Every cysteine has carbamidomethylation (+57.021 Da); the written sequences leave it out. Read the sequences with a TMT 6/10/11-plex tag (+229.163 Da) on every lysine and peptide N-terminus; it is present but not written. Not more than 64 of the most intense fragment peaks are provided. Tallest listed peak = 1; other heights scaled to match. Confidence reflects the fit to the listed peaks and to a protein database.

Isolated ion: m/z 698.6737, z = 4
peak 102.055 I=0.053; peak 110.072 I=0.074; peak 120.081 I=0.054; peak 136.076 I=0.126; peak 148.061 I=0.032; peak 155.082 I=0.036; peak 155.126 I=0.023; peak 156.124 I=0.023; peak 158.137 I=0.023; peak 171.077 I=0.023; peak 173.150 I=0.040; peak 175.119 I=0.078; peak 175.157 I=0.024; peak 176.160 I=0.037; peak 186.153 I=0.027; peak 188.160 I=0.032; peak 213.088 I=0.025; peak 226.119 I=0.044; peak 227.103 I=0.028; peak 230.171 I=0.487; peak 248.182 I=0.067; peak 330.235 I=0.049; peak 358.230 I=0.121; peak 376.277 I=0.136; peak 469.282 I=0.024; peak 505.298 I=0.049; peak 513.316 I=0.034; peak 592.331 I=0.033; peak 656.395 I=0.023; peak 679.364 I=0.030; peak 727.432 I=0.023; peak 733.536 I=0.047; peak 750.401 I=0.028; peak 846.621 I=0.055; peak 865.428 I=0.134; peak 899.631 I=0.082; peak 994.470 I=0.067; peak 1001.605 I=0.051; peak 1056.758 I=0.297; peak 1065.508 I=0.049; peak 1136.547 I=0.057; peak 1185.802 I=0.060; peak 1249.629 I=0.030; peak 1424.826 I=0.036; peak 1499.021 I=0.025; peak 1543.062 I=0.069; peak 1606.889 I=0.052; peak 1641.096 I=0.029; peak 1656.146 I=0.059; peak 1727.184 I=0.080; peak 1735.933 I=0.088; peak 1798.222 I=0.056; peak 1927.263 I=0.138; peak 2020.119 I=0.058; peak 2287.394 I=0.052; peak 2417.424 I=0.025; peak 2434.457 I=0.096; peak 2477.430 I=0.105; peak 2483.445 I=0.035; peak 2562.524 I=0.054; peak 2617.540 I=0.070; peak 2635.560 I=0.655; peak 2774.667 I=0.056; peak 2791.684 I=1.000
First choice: QFSSADEAALKEPIIKK (secure)
Mods: only the fixed ones
Molecular formula: C116[13C]16H219N25[15N]4O35
Error: -0.3 ppm
Matched intensity: 63%
Bonds covered: 15 of 16
Protein match: Methylcrotonoyl-CoA carboxylase beta chain, mitochondrial (MCCC2, Q9HCC0)
Observed mass: 2790.666 Da
Explained peaks:
- 2791.684: p
- 230.171: tag ion
- 1056.758: y5
- 1927.263: y11
- 376.277: y1
- 865.428: b6
- 358.230: b1
- 2434.457: y16
- 1735.933: b12
- 1727.184: y9
- 1543.062: y7
- 994.470: b7
- 1185.802: y6
- 1656.146: y8
- 1136.547: b9
- 1798.222: y10
- 846.621: y3
- 120.081: Imm-F
- 102.055: Imm-E
- 1606.889: b11
- 2287.394: y15
- 330.235: a1
- 1065.508: b8
- 505.298: b2
- 733.536: y2
- 592.331: b3
- 1249.629: b10
- 679.364: b4
- 750.401: b5
- 2417.424: y16-NH3

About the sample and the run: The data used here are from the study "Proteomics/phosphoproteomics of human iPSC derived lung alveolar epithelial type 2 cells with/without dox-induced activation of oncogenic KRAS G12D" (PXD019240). The sample material stems from Homo sapiens. The sample: strain: iPSC line with NKX2-1 GFP and SFTPC tdTomato reporters; material: iPSC-derived alveolar epithelial type 2 cells; genotype: doxycycline-inducible KRAS G12D in AAVS1; extract: whole proteome; tmt mix: doxycycline vs vehicle. The proteins underwent trypsin digestion. Acquisition was done on Q Exactive HF-X. These are deconvoluted peaks, so an ion of higher charge, the precursor included, can appear at its 1+ m/z.